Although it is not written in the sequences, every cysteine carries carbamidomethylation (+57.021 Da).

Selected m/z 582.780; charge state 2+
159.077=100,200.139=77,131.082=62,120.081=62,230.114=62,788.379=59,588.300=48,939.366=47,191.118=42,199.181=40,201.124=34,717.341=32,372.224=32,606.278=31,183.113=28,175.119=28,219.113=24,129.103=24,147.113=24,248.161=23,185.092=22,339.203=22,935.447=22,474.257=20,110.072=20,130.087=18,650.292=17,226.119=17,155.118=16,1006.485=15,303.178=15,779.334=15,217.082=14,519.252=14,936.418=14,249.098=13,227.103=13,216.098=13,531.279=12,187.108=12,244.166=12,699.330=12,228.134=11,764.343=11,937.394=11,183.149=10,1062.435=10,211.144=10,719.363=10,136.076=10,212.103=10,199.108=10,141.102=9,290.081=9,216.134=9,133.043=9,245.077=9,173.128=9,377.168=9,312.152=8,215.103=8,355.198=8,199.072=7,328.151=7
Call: SAAFAEGGPETK
Probability correct: 0.99
PTMs: none | Chemical formula: C50H77N13O19 | Calculated monoisotopic mass: 1163.5459 Da | Explained intensity: 49% | Cleavages seen: 9 of 11 | Source protein: Pleckstrin homology domain-containing family A member 3 (LOC118267270, A0A2H1VKF6)
Fragment annotation: [(120.081, "F immonium"), (129.103, "y1-H2O"), (130.087, "y1-NH3"), (131.082, "a2"), (147.113, "y1"), (159.077, "b2"), (191.118, "int(AF-CO)"), (199.108, "int(PE-CO)"), (212.103, "b3-H2O"), (219.113, "int(AF)"), (227.103, "int(PE)"), (230.114, "b3"), (248.161, "y2"), (328.151, "int(PET)"), (474.257, "y4"), (531.279, "y5"), (588.300, "y6"), (699.330, "y7-H2O"), (717.341, "y7"), (788.379, "y8"), (935.447, "y9"), (1006.485, "y10")]

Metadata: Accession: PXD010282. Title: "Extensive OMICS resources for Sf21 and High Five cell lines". Species in the dataset: Spodoptera frugiperda and Trichoplusia ni. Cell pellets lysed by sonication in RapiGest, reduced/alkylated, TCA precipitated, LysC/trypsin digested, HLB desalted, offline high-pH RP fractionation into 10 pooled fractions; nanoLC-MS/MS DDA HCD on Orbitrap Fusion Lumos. The sample: strain: Sf21; material: cells; extract: tryptic peptides, high pH reversed-phase prefractionated; method: MaxQuant Andromeda peak list, HCD FTMS. The proteins underwent trypsin digestion. The peak lists were processed by MaxQuant, which moves fragments of known charge to their 1+ m/z.